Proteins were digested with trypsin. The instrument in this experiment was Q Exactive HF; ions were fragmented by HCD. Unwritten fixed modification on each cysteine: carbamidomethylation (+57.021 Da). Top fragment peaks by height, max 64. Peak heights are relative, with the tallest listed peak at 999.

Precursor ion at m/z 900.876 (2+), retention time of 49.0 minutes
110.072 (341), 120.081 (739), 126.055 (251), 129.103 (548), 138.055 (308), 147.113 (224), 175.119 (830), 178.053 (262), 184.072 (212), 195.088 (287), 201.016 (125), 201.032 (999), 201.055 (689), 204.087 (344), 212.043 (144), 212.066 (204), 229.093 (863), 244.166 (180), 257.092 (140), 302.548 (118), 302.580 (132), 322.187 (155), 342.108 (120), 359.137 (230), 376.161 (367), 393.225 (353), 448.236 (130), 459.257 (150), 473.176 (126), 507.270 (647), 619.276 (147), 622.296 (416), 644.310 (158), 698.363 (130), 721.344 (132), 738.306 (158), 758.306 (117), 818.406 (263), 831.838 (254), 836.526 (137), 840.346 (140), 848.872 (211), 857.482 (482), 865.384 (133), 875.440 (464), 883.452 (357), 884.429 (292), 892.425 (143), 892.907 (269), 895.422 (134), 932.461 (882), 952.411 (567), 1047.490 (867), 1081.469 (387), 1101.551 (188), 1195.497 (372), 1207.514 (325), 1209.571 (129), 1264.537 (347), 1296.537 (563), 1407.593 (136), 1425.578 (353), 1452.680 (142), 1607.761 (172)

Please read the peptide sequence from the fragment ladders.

The 2+ precursor at m/z 900.876 corresponds to a neutral mass of 1799.737 Da.

The y series goes from the C-terminus, and its starting value is water plus a proton (19.018):
y1 175.119: +156.101 = R
y3 448.236: +273.117 = perhaps C(+57.02) + L/I, or S + W (order unknown)
y5 622.296: +174.060 = possibly S + S
y7 865.384: +243.088 = perhaps D + Q, or E + N, or G + W (order unknown)
y8 952.411: +87.027 = S
y9 1081.469: +129.058 = E
y10 1195.497: +114.028 = N
y11 1296.537: +101.040 = T
y12 1425.578: +129.041 = E
Gap from the last y ion to MH+: 375.17 = a gap, left open

In the b series, reading runs from the N-terminus and begins at a proton (1.007):
b2 229.093: +228.086 = perhaps M + P, or N + N (order unknown)
b3 376.161: +147.068 = F

Together the steps give [gap 228.086]FETNES[gap 243.088][gap 174.060][gap 273.117]R, with each open stretch written as its mass.

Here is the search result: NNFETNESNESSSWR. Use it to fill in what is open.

- NN: calculated 228.086, observed 228.086
- NE: calculated 243.086, observed 243.088
- SS: calculated 174.064, observed 174.060
- SW: calculated 273.111, observed 273.117
Total: 1799.735 Da calculated, 1799.737 Da from the precursor.

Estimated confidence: confident, 99%
Annotation: 175.119 is y1 | 448.236 is y3 | 622.296 is y5 | 865.384 is y7 | 952.411 is y8 | 1081.469 is y9 | 1195.497 is y10 | 1296.537 is y11 | 1425.578 is y12 | 229.093 is b2 | 376.161 is b3 | 1407.593 is y12-H2O | 212.066 is b2-NH3 | 359.137 is b3-NH3 | 120.081 is imm F